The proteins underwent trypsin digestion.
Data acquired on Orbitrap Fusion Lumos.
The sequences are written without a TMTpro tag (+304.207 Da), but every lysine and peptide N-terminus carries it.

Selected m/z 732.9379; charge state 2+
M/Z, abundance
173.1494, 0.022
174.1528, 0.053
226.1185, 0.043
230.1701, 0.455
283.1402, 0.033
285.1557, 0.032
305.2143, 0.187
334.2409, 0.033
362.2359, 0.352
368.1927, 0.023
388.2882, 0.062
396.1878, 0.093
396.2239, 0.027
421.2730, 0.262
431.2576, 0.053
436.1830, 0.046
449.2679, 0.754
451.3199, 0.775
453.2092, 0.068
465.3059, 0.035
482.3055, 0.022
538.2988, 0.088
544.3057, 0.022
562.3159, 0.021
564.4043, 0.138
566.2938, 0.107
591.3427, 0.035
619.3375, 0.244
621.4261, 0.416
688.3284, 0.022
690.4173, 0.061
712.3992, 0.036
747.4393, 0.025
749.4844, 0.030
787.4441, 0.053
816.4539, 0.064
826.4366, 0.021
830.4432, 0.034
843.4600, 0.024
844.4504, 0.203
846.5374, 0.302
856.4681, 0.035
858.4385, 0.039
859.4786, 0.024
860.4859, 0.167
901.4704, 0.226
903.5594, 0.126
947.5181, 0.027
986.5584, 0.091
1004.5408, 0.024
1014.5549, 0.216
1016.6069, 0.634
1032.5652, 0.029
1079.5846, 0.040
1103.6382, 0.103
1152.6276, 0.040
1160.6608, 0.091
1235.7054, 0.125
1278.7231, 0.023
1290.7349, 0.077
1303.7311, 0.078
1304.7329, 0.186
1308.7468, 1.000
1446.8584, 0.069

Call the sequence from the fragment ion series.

Precursor m/z = 732.9379, charge = 2+, neutral mass = 1463.861 Da.

The y series is read from the C-terminus and starts from water plus a proton (19.018):
y1 451.3199: +432.3021 = K(+304.21)
y2 564.4043: +113.0844 = L/I
y3 621.4261: +57.0218 = G
y4 749.4844: +128.0583 = Q
y5 846.5374: +97.0530 = P
y6 903.5594: +57.0220 = G
y7 1016.6069: +113.0475 = P(+15.99)
y8 1103.6382: +87.0313 = S
Beyond the last y ion, up to the whole peptide (MH+): 361.23 = G with the terminal +304.21

b ladder, read from the N-terminal end, beginning with a proton (1.007):
b1 362.2359: +361.2286 = G with the terminal +304.21
b2 449.2679: +87.0320 = S
b3 562.3159: +113.0480 = P(+15.99)
b4 619.3375: +57.0216 = G
b6 844.4504: +225.1129 = possibly P + Q
b7 901.4704: +57.0200 = G
b8 1014.5549: +113.0845 = L/I
Delta mass, final b ion to full peptide (MH+ minus water): 432.30 = K(+304.21)

The spectrum is assigned to GSP[Oxidation]GPQGIK, calculated mass 1463.859 Da. The ladders do not distinguish L from I.

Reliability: 90%
Ion assignments: internal PQ 226.1185, internal GPQ 283.1402, tag ion 305.2143, a1 334.2409, b1 362.2359, internal P[Oxidation]GPQ 396.1878, internal PQGI 396.2239, a2 421.2730, b2-H2O 431.2576, b2 449.2679, y1 451.3199, internal P[Oxidation]GPQG 453.2092, b3-H2O 544.3057, b3 562.3159, y2 564.4043, internal P[Oxidation]GPQGI 566.2938, a4 591.3427, b4 619.3375, y3 621.4261, y4 749.4844, a6 816.4539, b6-H2O 826.4366, b6 844.4504, y5 846.5374, b7 901.4704, y6 903.5594, a8 986.5584, b8 1014.5549, y7 1016.6069, y8 1103.6382